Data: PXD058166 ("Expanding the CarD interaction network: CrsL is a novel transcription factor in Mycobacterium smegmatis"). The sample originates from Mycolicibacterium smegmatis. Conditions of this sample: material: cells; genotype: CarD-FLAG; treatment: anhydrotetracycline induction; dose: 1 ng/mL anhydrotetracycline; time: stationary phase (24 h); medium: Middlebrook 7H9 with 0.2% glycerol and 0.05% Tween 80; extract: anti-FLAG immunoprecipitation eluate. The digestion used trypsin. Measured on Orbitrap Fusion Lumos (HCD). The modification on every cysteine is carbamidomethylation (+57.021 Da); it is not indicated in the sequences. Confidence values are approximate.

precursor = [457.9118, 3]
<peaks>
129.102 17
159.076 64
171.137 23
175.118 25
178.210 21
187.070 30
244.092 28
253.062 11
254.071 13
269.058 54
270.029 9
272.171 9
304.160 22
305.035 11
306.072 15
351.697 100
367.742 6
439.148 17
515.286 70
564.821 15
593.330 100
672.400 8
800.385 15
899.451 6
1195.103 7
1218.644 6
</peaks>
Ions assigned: 175.118 y1+ +R | 304.160 y2+ +E | 351.697 y5++ +LRE | 515.286 y8++ +LVD | 564.821 y9++ +V | 593.330 y10++ +G | 187.070 b2+ +DA | 244.092 b3+ +G | 800.385 y6-NH3+ | 899.451 y7-NH3+ | 159.076 a2+
First choice: DAGVLVDLREER
Est. probability: 99%
Alternatives: -
Elemental formula: C57H98N18O21
Precursor mass error: -1.3 ppm
Explained intensity: 68%
Cleavages seen: 6 of 11
Measured neutral mass: 1370.714 Da
Stretches of unproven order: D1-A2, L5-D7, L8-E10